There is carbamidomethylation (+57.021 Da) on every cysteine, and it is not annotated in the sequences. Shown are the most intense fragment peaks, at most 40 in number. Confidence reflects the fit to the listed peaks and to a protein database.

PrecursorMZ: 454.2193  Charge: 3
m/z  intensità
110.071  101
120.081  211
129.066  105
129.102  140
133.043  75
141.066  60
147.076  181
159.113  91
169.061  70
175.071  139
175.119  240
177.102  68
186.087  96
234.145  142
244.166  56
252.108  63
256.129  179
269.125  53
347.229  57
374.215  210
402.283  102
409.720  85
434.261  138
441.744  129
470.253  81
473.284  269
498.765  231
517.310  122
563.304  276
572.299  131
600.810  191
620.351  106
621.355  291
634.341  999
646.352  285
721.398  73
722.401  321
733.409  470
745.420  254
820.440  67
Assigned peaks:
- 110.071: imm. H
- 120.081: imm. F
- 133.043: a1
- 175.119: y1
- 252.108: int GGH
- 402.283: y3
- 441.744: y7++
- 470.253: y8++
- 498.765: y9++
- 517.310: y4
- 572.299: y10++
- 600.810: y11++
- 646.352: y5
- 745.420: y6
ID: CGFGGHVEDVKR - very strong, 99%
Molecular formula: C57H89N19O18S; Monoisotopic mass: 1359.6354 Da; Mass error: +0.5 ppm; Intensity explained: 32%; Precursor neutral mass: 1359.636 Da; Order not fixed by the main ion series: V10-K11
Probable second peptide in the scan: ANTFVAQR, charge 2, m/z 453.74; its peaks: b2 186.087, y3 374.215, y4 473.284, y5 620.351, y6 721.398

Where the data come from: The sample was obtained from Lathyrus oleraceus. The study asks how lipids move from the chloroplast envelope to the thylakoid membrane, testing for direct membrane contacts. Pea chloroplast membranes were split into inner envelope and thylakoid fractions and then separated on continuous sucrose gradients. Serial gradient fractions were profiled by proteomics to find proteins enriched in an intermediate-density membrane population. Protease: trypsin. The peptides were measured on Orbitrap Eclipse.